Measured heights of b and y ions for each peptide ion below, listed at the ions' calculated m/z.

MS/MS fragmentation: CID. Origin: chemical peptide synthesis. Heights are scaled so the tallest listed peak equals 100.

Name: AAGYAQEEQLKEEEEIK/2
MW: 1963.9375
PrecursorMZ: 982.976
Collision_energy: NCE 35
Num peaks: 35
363.166 11 b4
389.239 17 y3
434.203 7 b5
518.282 27 y4
562.262 8 b6
637.827 2 y10++
647.325 33 y5
691.305 15 b7
702.349 3 y11++
724.339 7 b13++
766.378 15 y12++
776.367 70 y6
788.860 6 b14++
801.896 67 y13++
820.347 16 b8
853.381 33 b15++
883.428 27 y14++
904.462 73 y7
909.923 6 b16++
911.939 100 y15++
947.457 20 y16++
948.406 25 b9
1017.546 40 y8
1061.490 50 b10
1145.605 33 y9
1189.585 13 b11
1274.647 61 y10
1318.627 26 b12
1403.690 46 y11
1447.670 27 b13
1531.749 21 y12
1576.713 16 b14
1602.786 20 y13
1705.755 31 b15
1818.839 11 b16

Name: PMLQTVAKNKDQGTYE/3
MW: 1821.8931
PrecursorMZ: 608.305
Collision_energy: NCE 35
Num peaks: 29
229.101 8 b2
311.124 8 y2
342.185 4 b3
412.171 2 y3
469.193 2 y4
470.243 6 b4
492.271 3 b9++
541.759 11 y9++
556.318 7 b10++
571.291 19 b5
577.278 10 y10++
597.251 10 y5
613.832 3 b11++
626.812 5 y11++
670.359 6 b6
677.336 13 y12++
677.861 6 b12++
706.372 5 b13++
712.278 4 y6
741.396 13 b7
756.896 12 b14++
797.907 100 y14++
838.427 38 b15++
840.373 4 y7
863.427 35 y15++
869.491 3 b8
954.416 7 y8
1082.511 1 y9
1153.548 2 y10

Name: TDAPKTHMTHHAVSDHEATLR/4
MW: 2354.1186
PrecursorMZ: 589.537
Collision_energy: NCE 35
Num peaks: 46
217.082 6 b2
288.203 4 y2
363.698 12 y6++
389.251 4 y3
412.542 5 y11+++
421.212 1 y7++
443.544 1 b12+++
458.229 8 y12+++
460.288 27 y4
464.728 2 y8++
492.234 5 b9++
505.577 1 b14+++
513.267 8 b5
514.262 6 y9++
535.591 100 y14+++
543.919 3 b15+++
549.781 6 y10++
560.764 10 b10++
581.278 25 y15+++
614.960 8 y16+++
618.310 18 y11++
629.293 3 b11++
632.620 28 b17+++
656.299 4 b18+++
657.659 5 y17+++
664.812 2 b12++
686.839 7 y12++
690.010 37 y18+++
713.689 18 y19+++
714.346 18 b13++
726.389 4 y6
727.676 2 b20+++
737.363 7 y13++
751.373 4 b7
752.031 10 y20+++
802.884 3 y14++
815.376 23 b15++
841.416 1 y7
871.413 2 y15++
882.414 2 b8
883.905 2 b16++
921.937 4 y16++
928.448 3 y8
983.461 2 b9
1027.517 3 y9
1098.554 1 y10

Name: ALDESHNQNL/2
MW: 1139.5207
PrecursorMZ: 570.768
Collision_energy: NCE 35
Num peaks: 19
185.128 10 b2
246.145 14 y2
300.155 11 b3
374.203 3 y3
429.198 6 b4
448.199 11 b8++
478.707 16 y8++
488.246 39 y4
505.220 100 b9++
516.230 3 b5
535.249 6 y9++
625.305 6 y5
653.289 7 b6
712.337 14 y6
767.332 7 b7
841.380 9 y7
895.390 41 b8
956.407 31 y8
1009.433 9 b9

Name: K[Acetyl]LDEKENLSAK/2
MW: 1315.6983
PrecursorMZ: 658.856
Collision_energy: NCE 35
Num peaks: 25
218.150 7 y2
284.197 23 b2
305.182 19 y3
395.227 2 y7++
399.224 41 b3
418.266 8 y4
450.227 1 b7++
459.748 4 y8++
506.769 4 b8++
517.262 18 y9++
528.266 21 b4
532.309 25 y5
550.285 3 b9++
573.804 13 y10++
585.804 3 b10++
661.352 11 y6
785.404 13 b6
789.446 43 y7
899.447 9 b7
918.489 53 y8
1012.531 24 b8
1033.516 100 y9
1099.563 15 b9
1146.600 11 y10
1170.600 22 b10

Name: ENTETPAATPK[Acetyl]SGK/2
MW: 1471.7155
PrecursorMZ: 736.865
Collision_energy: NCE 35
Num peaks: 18
291.166 2 y3
345.140 2 b3
449.753 2 y9++
474.183 3 b4
500.277 2 y10++
558.325 40 y5
575.231 11 b5
615.322 3 y12++
659.372 24 y6
730.409 4 y7
801.446 3 y8
814.358 5 b8
898.499 100 y9
915.405 9 b9
999.547 21 y10
1128.589 3 y11
1182.564 2 b11
1229.637 2 y12

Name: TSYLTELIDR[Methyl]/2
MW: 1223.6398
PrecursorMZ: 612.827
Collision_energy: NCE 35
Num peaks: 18
189.087 16 b2
304.162 24 y2
330.190 2 y5++
352.150 23 b3
380.714 7 y6++
417.246 38 y3
437.256 17 y7++
465.234 39 b4
530.330 50 y4
562.303 8 y9++
566.282 31 b5
659.372 41 y5
695.325 16 b6
760.420 100 y6
808.409 27 b7
873.504 28 y7
921.493 20 b8
1036.520 31 b9

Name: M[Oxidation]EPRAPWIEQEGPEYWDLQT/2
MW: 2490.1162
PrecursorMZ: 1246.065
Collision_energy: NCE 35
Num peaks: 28
530.239 3 b4
601.276 6 b5
662.314 5 y5
825.378 5 y6
833.880 2 b14++
884.408 9 b7
915.412 7 b15++
954.420 2 y7
997.492 23 b8
1008.451 21 b16++
1051.473 11 y8
1059.500 2 y17++
1065.965 24 b17++
1108.495 100 y9
1122.507 47 b18++
1126.535 18 b9
1172.548 6 y19++
1186.536 80 b19++
1254.594 4 b10
1365.596 8 y11
1383.636 29 b11
1440.658 12 b12
1494.638 9 y12
1607.722 4 y13
1666.753 8 b14
1829.816 14 b15
1890.854 5 y15
1961.892 2 y16

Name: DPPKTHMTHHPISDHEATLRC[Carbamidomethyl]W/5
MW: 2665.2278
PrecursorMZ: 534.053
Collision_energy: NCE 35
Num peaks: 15
495.570 100 y12+++
521.229 7 y3
541.256 14 y13+++
577.939 14 b15+++
591.777 14 b10++
620.625 21 y15+++
634.313 21 y4
637.783 14 y10++
664.305 14 y16+++
735.361 29 y5
740.362 7 b13++
742.851 29 y12++
743.674 14 y18+++
806.398 21 y6
807.382 14 b7